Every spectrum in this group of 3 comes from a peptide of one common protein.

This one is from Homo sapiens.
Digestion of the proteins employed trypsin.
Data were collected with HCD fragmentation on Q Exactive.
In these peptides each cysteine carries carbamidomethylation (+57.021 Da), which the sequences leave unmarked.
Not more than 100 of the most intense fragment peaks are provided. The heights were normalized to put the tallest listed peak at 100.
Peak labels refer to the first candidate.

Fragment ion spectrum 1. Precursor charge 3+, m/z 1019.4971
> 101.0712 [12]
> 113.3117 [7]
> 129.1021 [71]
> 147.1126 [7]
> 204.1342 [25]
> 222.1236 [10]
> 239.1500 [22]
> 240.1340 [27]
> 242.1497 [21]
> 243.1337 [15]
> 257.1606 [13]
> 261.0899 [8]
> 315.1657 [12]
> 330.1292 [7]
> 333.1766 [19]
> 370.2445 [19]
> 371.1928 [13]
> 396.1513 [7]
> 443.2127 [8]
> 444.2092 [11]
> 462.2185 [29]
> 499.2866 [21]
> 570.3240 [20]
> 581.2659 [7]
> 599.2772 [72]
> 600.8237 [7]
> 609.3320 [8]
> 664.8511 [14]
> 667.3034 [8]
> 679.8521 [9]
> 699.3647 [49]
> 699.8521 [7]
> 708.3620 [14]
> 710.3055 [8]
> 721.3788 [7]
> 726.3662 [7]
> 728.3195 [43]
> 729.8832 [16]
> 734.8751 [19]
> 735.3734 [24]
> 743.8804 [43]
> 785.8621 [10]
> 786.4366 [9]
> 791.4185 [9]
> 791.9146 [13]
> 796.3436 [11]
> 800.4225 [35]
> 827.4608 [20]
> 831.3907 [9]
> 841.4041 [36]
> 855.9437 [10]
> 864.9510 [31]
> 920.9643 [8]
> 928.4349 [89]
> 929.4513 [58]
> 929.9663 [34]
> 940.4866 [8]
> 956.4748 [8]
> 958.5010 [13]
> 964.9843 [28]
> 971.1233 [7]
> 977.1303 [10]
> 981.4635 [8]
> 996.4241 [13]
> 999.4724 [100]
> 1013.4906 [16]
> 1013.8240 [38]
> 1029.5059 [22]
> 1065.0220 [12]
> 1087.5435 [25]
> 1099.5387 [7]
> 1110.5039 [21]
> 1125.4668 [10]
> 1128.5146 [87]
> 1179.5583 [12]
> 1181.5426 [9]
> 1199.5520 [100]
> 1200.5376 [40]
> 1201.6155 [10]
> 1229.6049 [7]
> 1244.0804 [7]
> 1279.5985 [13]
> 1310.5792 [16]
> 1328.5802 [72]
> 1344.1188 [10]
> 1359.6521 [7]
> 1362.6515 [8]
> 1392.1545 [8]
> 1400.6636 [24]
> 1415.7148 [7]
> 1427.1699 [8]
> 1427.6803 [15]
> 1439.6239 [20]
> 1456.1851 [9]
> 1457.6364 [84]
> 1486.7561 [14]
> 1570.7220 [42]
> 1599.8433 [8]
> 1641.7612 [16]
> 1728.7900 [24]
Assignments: 101.07 (immonium Q) | 129.10 (y1-H2O) | 147.11 (y1) | 204.13 (y2) | 239.15 (b2-H2O) | 240.13 (b2-NH3) | 242.15 (int. QL) | 243.13 (int. LE) | 257.16 (b2) | 261.09 (int. ME) | 315.17 (y3-H2O) | 330.13 (int. EAE) | 333.18 (y3) | 370.24 (b3) | 371.19 (int. QLE) | 396.15 (int. EHE) | 443.21 (int. LEAE) | 444.21 (y4-H2O) | 462.22 (y4) | 499.29 (b4) | 570.32 (b5) | 581.27 (y5-H2O) | 599.28 (y5) | 664.85 (b11^2) | 699.36 (b6) | 699.85 (b12-NH3^2) | 708.36 (b12^2) | 710.31 (y6-H2O) | 728.32 (y6) | 734.88 (b13-H2O^2) | 735.37 (b13-NH3^2) | 743.88 (b13^2) | 785.86 (y14^2) | 791.42 (b14-H2O^2) | 791.91 (b14-NH3^2) | 800.42 (b14^2) | 827.46 (b7) | 841.40 (y7) | 855.94 (b15-H2O^2) | 864.95 (b15^2) | 928.43 (y8) | 940.49 (b8-H2O) | 956.47 (b17-NH3^2) | 958.50 (b8) | 964.98 (b17^2) | 981.46 (y9-H2O) | 999.47 (y9) | 1013.49 (p-H2O^3) | 1013.82 (p-NH3^3) | 1029.51 (b18^2) | 1065.02 (b19^2) | 1087.54 (b9) | 1099.54 (b20-H2O^2) | 1110.50 (y10-H2O) | 1128.51 (y10) | 1179.56 (y21^2) | 1181.54 (y11-H2O) | 1199.55 (y11) | 1229.60 (b22^2) | 1244.08 (y22^2) | 1279.60 (y23^2) | 1310.58 (y12-H2O) | 1344.12 (y24^2) | 1362.65 (b24^2) | 1392.15 (y25-NH3^2) | 1400.66 (y25^2) | 1415.71 (b12) | 1427.17 (b25^2) | 1427.68 (b25^2 13C) | 1439.62 (y13-H2O) | 1456.19 (y26-NH3^2) | 1457.64 (y13) | 1486.76 (b13) | 1570.72 (y14) | 1599.84 (b14) | 1641.76 (y15) | 1728.79 (y16)
Hits:
#1 KQLEAEKMELQSALEEAEASLEHEEGK (0.99)

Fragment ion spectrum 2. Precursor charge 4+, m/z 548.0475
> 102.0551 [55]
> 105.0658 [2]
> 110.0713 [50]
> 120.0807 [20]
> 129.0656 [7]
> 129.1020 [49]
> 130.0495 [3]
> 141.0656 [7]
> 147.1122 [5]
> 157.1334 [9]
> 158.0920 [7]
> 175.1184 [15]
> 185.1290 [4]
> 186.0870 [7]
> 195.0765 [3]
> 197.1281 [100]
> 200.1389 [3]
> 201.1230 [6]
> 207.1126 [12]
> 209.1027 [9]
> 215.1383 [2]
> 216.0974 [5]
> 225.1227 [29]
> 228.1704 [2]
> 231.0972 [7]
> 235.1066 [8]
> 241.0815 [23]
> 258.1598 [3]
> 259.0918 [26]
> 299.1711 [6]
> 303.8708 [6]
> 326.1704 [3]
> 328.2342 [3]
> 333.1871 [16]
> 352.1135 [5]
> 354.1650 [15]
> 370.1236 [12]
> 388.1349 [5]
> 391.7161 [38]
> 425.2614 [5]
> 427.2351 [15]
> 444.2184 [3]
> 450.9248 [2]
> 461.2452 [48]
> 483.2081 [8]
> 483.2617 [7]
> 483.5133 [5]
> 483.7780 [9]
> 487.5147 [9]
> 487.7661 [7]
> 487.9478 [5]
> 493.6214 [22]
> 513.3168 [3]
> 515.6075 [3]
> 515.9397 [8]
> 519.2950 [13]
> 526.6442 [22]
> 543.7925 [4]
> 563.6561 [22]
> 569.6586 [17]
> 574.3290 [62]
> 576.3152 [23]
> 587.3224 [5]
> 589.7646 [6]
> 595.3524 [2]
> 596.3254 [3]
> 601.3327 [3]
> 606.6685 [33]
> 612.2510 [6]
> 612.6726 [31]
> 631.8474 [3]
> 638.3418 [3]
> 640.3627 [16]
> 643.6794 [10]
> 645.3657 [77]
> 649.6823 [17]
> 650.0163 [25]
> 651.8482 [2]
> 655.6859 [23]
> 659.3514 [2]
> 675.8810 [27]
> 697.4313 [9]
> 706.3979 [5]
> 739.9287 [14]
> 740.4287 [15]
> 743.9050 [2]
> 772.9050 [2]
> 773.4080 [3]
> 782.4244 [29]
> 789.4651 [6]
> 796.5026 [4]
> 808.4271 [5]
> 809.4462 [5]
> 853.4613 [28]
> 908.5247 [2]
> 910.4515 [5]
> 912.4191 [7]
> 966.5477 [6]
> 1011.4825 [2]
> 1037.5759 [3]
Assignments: 102.06 (immonium E) | 110.07 (immonium H) | 157.13 (int. AL-CO) | 158.09 (y1-NH3) | 175.12 (y1) | 185.13 (int. AL) | 186.09 (int. NA) | 197.13 (a2) | 200.14 (int. KA) | 207.11 (b2-H2O) | 209.10 (int. AH) | 216.10 (int. QS) | 225.12 (b2) | 228.17 (int. VK) | 231.10 (int. EE-CO) | 241.08 (int. EE-H2O) | 259.09 (int. EE) | 299.17 (int. NAL) | 326.17 (a3) | 328.23 (int. KAK) | 333.19 (y3) | 354.17 (b3) | 370.12 (int. EEE-H2O) | 388.13 (int. EEE) | 391.72 (y7^2) | 427.24 (y8^2) | 444.22 (y4-NH3) | 450.92 (y13^3) | 461.25 (y4) | 483.21 (b4) | 483.78 (y9^2) | 493.62 (y14^3) | 515.61 (b14^3) | 519.30 (y10^2) | 526.64 (y15^3) | 543.79 (p-NH3^4) | 569.66 (y16^3) | 574.33 (y5) | 576.32 (y11^2) | 612.25 (b5) | 612.67 (y17^3) | 631.85 (y12-NH3^2) | 640.36 (y12^2) | 645.37 (y6) | 655.69 (y18^3) | 675.88 (y13^2) | 739.93 (y14^2) | 740.43 (y14^2 13C) | 772.91 (b14^2) | 773.41 (b14^2 13C) | 782.42 (y7) | 789.47 (y15^2) | 808.43 (b15^2) | 853.46 (y8) | 910.45 (b8) | 966.55 (y9) | 1037.58 (y10)
Hits:
#1 [Gln->pyro-Glu]-QLEEEVKAKNALAHALQSAR (0.99)

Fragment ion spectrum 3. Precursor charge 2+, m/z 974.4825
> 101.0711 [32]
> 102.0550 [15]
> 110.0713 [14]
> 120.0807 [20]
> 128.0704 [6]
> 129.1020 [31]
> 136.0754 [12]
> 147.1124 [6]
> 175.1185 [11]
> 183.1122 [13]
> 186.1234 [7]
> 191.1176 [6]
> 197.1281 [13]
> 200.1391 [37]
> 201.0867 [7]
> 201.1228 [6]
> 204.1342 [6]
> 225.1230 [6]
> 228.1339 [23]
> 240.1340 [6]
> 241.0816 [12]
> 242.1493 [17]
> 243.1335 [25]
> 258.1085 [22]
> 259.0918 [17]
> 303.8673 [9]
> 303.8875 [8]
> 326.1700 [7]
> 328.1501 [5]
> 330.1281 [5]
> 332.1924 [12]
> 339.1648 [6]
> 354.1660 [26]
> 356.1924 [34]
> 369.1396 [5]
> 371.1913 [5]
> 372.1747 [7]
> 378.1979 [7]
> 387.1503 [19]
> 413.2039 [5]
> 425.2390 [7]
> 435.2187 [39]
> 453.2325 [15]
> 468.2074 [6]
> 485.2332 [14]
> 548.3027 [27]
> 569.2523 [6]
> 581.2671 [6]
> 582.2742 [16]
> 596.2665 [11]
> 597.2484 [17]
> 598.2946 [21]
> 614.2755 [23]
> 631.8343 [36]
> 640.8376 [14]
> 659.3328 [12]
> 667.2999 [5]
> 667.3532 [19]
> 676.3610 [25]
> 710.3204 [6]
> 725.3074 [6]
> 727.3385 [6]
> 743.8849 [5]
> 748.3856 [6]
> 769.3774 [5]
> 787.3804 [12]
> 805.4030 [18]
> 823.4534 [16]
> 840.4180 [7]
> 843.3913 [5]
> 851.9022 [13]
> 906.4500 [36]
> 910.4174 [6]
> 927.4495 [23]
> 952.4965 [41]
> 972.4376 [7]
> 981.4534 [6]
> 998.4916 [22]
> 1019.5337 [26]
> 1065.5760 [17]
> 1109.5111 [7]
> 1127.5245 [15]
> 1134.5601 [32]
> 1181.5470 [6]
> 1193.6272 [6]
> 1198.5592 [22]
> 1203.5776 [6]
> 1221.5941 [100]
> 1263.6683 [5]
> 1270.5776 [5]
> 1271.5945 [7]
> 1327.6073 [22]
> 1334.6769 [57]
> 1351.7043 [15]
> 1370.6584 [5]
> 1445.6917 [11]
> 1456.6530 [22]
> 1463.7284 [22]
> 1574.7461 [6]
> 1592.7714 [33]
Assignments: 101.07 (immonium Q) | 102.06 (immonium E) | 129.10 (y1-H2O) | 147.11 (y1) | 183.11 (int. IS-H2O) | 186.12 (y2-H2O) | 200.14 (a2) | 201.12 (int. IS) | 204.13 (y2) | 225.12 (int. EI-H2O) | 228.13 (b2) | 241.08 (int. EE-H2O) | 242.15 (int. LQ) | 243.13 (int. EI) | 258.11 (int. QE) | 259.09 (int. EE) | 339.16 (b3-NH3) | 354.17 (int. EEI-H2O) | 356.19 (b3) | 369.14 (int. QEE-H2O) | 371.19 (int. LQE) | 372.17 (int. EEI) | 378.20 (y4) | 387.15 (int. QEE) | 435.22 (y5) | 468.21 (b4-NH3) | 485.23 (b4) | 548.30 (y6) | 596.27 (b5-H2O) | 597.25 (b5-NH3) | 614.28 (b5) | 659.33 (y7-NH3) | 676.36 (y7) | 805.40 (y8) | 851.90 (y16-H2O^2) | 906.45 (y9) | 1019.53 (y10) | 1134.56 (y11) | 1203.58 (y12-H2O) | 1221.59 (y12) | 1334.68 (y13) | 1463.73 (y14) | 1574.75 (y15-H2O) | 1592.77 (y15)
Hits:
#1 NLQEEISDLTEQLGSSGK (0.99)

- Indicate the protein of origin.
  Myosin-7 (MYH7, P12883).